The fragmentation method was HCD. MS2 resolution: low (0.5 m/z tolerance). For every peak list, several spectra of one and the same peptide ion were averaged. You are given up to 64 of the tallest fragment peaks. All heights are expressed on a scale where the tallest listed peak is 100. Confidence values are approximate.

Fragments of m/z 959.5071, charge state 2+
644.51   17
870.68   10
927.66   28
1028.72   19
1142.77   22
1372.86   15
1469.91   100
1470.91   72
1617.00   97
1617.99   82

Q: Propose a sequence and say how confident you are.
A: W[+15.9949]VFPETNTGIIVLAEGR
Match confidence: 99%

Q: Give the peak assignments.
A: y6 (644.51), y8 (870.68), y9 (927.66), y10 (1028.72), y11 (1142.77), y13 (1372.86), y14 (1469.91), y15 (1617.00), y14 isotope (1470.91), y15 isotope (1617.99)

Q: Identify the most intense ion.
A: The ion observed at m/z 1469.91 is y14. It represents the last 14 residues (PETNTGIIVLAEGR), charge 1+.

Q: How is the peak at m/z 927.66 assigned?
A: That peak, m/z 927.66, is y9: the last 9 residues (GIIVLAEGR), charge 1+.

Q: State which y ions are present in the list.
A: y6, y8, y9, y10, y11, y13, y14 and y15.